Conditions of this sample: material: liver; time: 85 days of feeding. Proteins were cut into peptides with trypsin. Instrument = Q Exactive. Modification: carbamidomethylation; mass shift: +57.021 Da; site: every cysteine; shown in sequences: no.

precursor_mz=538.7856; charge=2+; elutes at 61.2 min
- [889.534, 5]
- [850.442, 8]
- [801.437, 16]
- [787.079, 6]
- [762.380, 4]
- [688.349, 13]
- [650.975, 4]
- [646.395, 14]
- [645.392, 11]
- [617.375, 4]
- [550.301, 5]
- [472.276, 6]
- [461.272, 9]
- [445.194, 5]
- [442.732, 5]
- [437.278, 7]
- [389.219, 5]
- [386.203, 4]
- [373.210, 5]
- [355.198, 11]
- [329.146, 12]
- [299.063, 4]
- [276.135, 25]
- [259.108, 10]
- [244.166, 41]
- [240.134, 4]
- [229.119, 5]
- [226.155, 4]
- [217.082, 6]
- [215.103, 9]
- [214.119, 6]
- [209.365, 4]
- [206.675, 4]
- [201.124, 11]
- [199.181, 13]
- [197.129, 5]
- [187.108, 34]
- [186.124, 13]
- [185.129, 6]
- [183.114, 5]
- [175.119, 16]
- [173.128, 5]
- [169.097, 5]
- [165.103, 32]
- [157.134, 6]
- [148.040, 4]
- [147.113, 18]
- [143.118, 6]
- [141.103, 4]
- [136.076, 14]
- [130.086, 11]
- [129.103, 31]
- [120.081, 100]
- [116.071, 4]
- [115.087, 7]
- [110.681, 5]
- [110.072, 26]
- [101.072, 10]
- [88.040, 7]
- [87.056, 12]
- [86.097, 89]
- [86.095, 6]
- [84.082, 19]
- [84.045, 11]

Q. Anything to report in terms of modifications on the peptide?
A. No, nothing to report.

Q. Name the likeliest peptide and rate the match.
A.
- FQISEVEPK (secure, 99%)

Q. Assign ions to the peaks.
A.
ion	m/z
E-H2O immonium	84.045
K-NH3 immonium	84.082
L/I immonium	86.097
Q immonium	101.072
F immonium	120.081
y1-H2O	129.103
y1-NH3	130.086
y1	147.113
IS-CO internal	173.128
IS-H2O internal	183.114
IS internal	201.124
SE internal	217.082
y2-H2O	226.155
EV internal	229.119
y2	244.166
b2-NH3	259.108
b2	276.135
y3-H2O	355.198
y3	373.210
b3	389.219
SEVE internal	445.194
y4	472.276
y6	688.349
y7	801.437

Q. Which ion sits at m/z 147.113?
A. m/z 147.113: y1, the last residue (K), charge 1+.

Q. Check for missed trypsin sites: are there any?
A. Missed cleavages: none.